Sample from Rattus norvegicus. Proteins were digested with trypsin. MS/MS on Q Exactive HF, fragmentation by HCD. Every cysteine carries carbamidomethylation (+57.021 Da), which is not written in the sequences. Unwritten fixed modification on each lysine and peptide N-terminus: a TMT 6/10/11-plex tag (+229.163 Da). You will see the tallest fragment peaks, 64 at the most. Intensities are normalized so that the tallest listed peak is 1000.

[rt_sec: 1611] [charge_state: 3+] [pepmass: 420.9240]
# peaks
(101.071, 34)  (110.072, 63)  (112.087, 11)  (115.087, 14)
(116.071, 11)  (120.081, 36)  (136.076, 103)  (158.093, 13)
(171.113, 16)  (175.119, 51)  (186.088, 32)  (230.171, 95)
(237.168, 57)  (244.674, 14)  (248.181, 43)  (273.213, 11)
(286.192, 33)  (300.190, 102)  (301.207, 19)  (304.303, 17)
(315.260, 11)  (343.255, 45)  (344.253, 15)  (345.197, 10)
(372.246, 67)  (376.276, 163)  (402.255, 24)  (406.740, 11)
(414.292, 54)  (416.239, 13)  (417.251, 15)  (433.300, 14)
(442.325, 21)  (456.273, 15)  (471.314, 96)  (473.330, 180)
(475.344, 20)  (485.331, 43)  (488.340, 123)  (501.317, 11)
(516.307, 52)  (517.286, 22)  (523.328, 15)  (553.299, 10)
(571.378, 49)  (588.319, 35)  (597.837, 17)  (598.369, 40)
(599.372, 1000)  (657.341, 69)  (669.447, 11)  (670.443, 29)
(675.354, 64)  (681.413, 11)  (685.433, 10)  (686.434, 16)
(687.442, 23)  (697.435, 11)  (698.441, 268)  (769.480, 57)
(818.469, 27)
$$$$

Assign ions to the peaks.
intact tag = 230.171, y2++ = 237.168, b1+ = 345.197, y1+ = 376.276, b2+ = 416.239, y2+ = 473.330, b3+ = 517.286, b4+ = 588.319, b5-H2O+ = 657.341, b5+ = 675.354

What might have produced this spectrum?
DATASLPK
Match confidence: 0.99

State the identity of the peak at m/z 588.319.
The signal at m/z 588.319 is annotated b4+: the first 4 residues (DATA), charge 1+.